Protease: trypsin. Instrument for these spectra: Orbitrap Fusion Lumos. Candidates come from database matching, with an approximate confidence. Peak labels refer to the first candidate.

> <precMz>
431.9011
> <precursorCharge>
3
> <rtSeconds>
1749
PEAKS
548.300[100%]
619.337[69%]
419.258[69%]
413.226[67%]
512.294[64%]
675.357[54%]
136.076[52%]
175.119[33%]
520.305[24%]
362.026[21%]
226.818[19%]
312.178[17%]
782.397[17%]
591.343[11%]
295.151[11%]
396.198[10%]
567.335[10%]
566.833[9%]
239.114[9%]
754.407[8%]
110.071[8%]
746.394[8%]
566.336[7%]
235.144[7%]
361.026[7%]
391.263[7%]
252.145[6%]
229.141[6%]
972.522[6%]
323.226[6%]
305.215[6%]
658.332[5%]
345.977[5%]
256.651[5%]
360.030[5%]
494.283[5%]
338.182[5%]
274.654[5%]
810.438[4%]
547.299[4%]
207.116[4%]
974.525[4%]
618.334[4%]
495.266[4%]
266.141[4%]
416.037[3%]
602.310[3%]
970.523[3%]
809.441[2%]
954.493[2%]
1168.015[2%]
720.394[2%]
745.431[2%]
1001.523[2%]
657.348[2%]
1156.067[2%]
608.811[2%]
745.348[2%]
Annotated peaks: 110.07 (immonium H); 136.08 (immonium Y); 175.12 (y1); 207.12 (y3++); 239.11 (TH internal); 256.65 (y4++); 295.15 (y2-NH3); 305.22 (cleaved tag); 312.18 (y2); 338.18 (y5++); 391.26 (a1); 396.20 (y3-NH3); 413.23 (y3); 419.26 (b1); 494.28 (y4-H2O); 495.27 (y4-NH3); 512.29 (y4); 520.31 (a2); 548.30 (b2); 591.34 (a3); 602.31 (b3-NH3); 619.34 (b3); 657.35 (y5-H2O); 658.33 (y5-NH3); 675.36 (y5); 746.39 (y6); 754.41 (a4); 782.40 (b4)
Likeliest peptide: (tmtpro)-NEAYVTHR, 0.99
Formula: C50[13C]7H89N15[15N]2O17 | Precursor mass error: +1.3 ppm | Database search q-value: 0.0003 | Stretches of unproven order: none